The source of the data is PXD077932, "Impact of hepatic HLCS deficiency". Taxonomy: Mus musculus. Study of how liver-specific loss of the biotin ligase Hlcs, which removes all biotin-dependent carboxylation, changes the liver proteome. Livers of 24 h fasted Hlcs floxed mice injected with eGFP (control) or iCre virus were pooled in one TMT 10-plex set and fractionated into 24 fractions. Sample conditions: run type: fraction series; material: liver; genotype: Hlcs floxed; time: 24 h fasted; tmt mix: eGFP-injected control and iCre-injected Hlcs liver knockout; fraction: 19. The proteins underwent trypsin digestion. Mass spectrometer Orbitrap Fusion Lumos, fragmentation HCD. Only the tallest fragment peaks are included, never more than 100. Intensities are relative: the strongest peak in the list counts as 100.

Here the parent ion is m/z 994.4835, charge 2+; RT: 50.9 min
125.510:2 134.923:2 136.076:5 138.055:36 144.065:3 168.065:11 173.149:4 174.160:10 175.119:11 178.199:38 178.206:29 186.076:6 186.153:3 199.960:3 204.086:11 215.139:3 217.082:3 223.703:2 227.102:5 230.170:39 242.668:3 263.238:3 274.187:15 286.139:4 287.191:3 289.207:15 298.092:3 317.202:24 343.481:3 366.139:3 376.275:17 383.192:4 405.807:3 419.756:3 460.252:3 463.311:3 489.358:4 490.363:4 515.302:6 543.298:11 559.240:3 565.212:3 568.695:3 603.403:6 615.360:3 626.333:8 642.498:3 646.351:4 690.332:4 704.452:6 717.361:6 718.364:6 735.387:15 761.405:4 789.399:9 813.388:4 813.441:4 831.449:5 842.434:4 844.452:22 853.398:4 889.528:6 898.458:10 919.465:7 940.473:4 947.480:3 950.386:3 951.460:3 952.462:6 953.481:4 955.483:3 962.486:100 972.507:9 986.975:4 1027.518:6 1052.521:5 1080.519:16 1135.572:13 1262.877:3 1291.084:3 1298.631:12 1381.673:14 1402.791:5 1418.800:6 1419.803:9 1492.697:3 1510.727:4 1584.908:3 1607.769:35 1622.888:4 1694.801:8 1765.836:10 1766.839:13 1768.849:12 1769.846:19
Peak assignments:
175.119,y1
274.187,y2
460.252,y4
646.351,y6
844.452,y8
972.507,y9
1135.572,y10
1298.631,y11
317.202,b1
543.298,b3
690.332,b4
853.398,b5
955.483,y9-NH3
1381.673,y12-CH4SO
1607.769,y14-CH4SO
626.333,b4-CH4SO
789.399,b5-CH4SO
952.462,b6-CH4SO
1080.519,b7-CH4SO
289.207,a1
515.302,a3
962.486,precursor-CH4SO^2
136.076,Y immonium
230.170,intact tag
Leading candidate: [TMT6plex]-SPEM[Oxidation]YYQPTSVGEVR [very high, 99%]
PTMs: a TMT 6/10/11-plex tag on the N-terminus and oxidation on M4; Molecular formula: C84[13C]4H135N20[15N]O29S; Monoisotopic mass: 1986.9560 Da; Precursor mass error: -1.8 ppm; Backbone bonds with an ion: 10 of 14; Termini: one end was not made by the enzyme; Order not fixed by the main ion series: P2-E3, P8-T9, S10-V11, G12-E13